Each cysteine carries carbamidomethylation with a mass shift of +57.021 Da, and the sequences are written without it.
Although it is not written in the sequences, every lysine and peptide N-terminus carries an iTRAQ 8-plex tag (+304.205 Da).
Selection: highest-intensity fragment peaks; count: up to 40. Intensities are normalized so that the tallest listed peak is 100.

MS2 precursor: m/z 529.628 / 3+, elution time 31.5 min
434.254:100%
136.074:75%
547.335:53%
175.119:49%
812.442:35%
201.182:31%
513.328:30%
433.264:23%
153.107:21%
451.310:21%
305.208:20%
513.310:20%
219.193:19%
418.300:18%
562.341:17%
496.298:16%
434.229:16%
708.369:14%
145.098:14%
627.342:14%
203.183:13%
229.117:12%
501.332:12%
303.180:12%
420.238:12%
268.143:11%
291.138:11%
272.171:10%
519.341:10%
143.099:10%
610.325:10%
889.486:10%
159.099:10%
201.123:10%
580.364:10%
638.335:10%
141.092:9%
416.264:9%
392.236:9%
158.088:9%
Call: ELLDGGANPLQR
Conf.: 99%
Bond coverage: 8 of 11
Protein match: Caseinolytic mitochondrial matrix peptidase chaperone subunit B (CLPB, A0ABI7YJZ8)
Precursor neutral mass: 1585.862 Da
Stretches of unproven order: L3-D4, A7-N8
Ions assigned: [(175.12, "y1+"), (303.18, "y2+"), (416.26, "y3+"), (434.25, "b1+"), (513.31, "y4+"), (519.34, "a2+"), (547.34, "b2+"), (610.33, "y5-NH3+"), (812.44, "y8+"), (889.49, "b6+")]

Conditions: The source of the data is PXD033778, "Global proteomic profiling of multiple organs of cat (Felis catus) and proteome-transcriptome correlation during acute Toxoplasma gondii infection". Species of origin: Felis catus. Sample conditions: time: 7 days post-infection. Cleaved with trypsin. The peptides were measured on TripleTOF 5600.